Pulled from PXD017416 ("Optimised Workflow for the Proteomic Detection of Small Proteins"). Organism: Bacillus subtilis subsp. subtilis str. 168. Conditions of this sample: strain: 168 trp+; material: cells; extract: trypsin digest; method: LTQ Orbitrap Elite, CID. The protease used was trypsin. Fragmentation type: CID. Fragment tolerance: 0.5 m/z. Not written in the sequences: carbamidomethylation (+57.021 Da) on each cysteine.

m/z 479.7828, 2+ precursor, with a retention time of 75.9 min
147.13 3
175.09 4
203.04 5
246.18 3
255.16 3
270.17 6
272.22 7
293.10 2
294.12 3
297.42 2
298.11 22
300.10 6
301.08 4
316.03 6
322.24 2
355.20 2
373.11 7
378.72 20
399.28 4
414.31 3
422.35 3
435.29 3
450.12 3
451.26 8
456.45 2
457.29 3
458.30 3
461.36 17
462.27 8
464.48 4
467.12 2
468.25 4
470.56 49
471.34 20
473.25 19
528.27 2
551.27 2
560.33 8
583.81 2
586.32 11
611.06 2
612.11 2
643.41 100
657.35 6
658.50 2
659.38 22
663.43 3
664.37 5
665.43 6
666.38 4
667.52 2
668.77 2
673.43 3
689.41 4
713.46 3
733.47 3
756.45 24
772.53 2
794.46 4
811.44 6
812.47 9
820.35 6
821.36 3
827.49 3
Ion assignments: 147.13 y1, 175.09 a2, 203.04 b2, 246.18 y2, 298.11 b3-H2O, 316.03 b3, 355.20 b4-H2O, 373.11 b4, 378.72 y7^2, 468.25 b5-H2O, 470.56 precursor-H2O^2, 473.25 y4, 586.32 y5, 643.41 y6, 713.46 b7, 756.45 y7, 794.46 b8-H2O, 812.47 b8
Best match: DSIGINIVK
Probability correct: 99%
Modifications: none
Elemental formula: C42H75N11O14
Calculated mass: 957.5495 Da
Intensity explained: 58%
From protein: Swarming motility protein SwrC (swrC, O31501)
Protein's organism: Bacillus subtilis
Stretches of unproven order: D1-S2, N6-I7